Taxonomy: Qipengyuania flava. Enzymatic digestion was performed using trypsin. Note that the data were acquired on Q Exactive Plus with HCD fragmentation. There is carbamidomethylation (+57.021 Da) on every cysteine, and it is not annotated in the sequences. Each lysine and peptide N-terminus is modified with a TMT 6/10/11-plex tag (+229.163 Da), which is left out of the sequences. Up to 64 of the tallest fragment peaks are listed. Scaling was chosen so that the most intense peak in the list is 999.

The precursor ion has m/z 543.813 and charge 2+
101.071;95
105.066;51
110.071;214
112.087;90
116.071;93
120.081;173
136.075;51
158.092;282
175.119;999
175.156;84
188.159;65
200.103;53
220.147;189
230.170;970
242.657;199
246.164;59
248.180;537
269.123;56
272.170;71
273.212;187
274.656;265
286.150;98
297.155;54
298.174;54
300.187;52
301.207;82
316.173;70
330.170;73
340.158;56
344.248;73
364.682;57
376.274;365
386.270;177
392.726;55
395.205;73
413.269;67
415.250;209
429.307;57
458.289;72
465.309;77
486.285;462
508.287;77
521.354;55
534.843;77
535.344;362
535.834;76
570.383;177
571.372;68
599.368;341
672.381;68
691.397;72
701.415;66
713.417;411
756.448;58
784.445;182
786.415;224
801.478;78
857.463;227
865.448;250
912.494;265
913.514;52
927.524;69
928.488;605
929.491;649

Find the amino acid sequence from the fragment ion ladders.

With m/z 543.813 and charge 2+, the precursor has a neutral mass of 1085.611 Da.

The y ladder begins at 19.018 (water plus a proton) and is read from the C-terminus:
y1 175.119: +156.101 = R
y? 672.381: +497.262 = residues left unassigned
y? 786.415: +114.034 = N
Last y -> MH+ (whole peptide): 300.20 = A with the terminal +229.16

b series from the N-terminal end, starting value H+ (1.007):
b1 301.207: +300.200 = A with the terminal +229.16
b2 415.250: +114.043 = N
b3 486.285: +71.035 = A
b4 599.368: +113.083 = L/I
b5 713.417: +114.049 = N
b6 784.445: +71.028 = A
b7 912.494: +128.049 = Q
MH+ - H2O - last b ion: 156.11 = R

Spectrum assigned to ANALNAQR (calc. 1085.614 Da). The masses do not tell L from I, so that choice is not read from the ladders.

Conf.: firm, 99%
Annotated peaks:
  101.07 imm. Q
  112.09 imm. R-NH3
  158.09 y1-NH3
  175.12 y1
  230.17 cleaved tag
  273.21 a1
  286.15 y2-NH3
  301.21 b1
  415.25 b2
  458.29 a3
  486.29 b3
  571.37 a4
  599.37 b4
  672.38 y6
  713.42 b5
  784.45 b6
  786.42 y7
  912.49 b7